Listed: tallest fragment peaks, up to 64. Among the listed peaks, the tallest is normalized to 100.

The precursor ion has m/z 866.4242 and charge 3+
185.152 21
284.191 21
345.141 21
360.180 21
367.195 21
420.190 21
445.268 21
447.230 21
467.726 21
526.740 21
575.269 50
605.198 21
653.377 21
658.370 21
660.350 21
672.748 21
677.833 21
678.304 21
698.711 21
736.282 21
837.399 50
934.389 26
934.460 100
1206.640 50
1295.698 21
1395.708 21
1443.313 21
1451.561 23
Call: IPIGYWAYELLDNDPYVQGQDK
Conf.: tentative
Alternative assignments: none
Observed mass: 2596.251 Da
Explained peaks:
185.152 21 n/a
284.191 21 n/a
345.141 21 n/a
360.180 21 n/a
367.195 21 n/a
420.190 21 n/a
445.268 21 n/a
447.230 21 n/a
467.726 21 y8++
526.740 21 n/a
575.269 50 y5+
605.198 21 n/a
653.377 21 n/a
658.370 21 n/a
660.350 21 n/a
672.748 21 n/a
677.833 21 n/a
678.304 21 n/a
698.711 21 n/a
736.282 21 n/a
837.399 50 y7+
934.389 26 n/a
934.460 100 y8+
1206.640 50 b10+
1295.698 21 n/a
1395.708 21 n/a
1443.313 21 n/a
1451.561 23 n/a

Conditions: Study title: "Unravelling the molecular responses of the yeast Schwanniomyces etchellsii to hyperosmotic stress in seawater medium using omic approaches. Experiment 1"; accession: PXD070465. Conditions of this sample: organism: Schwanniomyces etchellsii; strain: CECT 11406; material: yeast cells. Proteins were subjected to digestion with trypsin. Mass spectrometer: TripleTOF 6600+.